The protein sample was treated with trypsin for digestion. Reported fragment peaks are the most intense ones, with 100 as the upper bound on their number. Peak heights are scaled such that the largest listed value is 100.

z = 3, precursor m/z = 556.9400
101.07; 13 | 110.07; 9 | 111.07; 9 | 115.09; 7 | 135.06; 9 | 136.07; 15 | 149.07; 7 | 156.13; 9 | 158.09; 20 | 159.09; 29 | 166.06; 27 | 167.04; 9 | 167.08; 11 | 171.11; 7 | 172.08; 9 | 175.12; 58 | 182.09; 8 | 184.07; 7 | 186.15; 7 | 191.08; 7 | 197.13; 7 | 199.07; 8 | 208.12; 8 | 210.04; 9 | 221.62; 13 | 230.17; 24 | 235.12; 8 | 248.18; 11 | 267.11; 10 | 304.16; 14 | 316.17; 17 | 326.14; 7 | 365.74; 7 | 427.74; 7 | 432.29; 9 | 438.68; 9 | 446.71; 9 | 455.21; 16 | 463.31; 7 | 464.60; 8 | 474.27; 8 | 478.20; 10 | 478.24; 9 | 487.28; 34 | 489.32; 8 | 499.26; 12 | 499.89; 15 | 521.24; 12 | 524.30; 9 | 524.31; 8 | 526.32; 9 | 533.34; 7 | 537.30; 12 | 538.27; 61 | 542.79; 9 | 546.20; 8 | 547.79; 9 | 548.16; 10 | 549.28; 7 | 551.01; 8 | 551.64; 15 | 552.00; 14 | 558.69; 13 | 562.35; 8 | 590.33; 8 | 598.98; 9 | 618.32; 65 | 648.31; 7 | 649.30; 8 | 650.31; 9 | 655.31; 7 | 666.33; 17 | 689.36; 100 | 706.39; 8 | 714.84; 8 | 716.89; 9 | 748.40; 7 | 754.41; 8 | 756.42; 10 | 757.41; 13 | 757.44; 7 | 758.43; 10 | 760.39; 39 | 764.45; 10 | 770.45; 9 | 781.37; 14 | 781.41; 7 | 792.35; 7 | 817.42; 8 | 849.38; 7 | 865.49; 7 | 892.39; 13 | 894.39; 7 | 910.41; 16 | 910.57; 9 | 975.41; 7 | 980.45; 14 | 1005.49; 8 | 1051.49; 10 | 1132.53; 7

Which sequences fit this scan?
[+229.1629]-AWMAAQDQPHER
Estimated probability: 99%
Also possible: -

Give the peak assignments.
689.36	b4
618.32	b3
538.27	y4
175.12	y1
760.39	b5
487.28	b2
159.09	Imm-W
230.17	intact tag
158.09	y1-NH3
666.33	y5
455.21	y7²⁺
304.16	y2
781.37	y6
980.45	y8
101.07	Imm-Q
892.39	y7-NH3
521.24	y4-NH3
1051.49	y9
110.07	Imm-H
649.30	y5-NH3
235.12	PH internal
590.33	a3
648.31	y5-H2O

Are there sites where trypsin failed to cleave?
There are none.

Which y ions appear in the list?
y1, y2, y4, y5, y6, y7, y8 and y9.

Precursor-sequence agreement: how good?
The computed m/z is 556.9420; the error is therefore -3.6 ppm.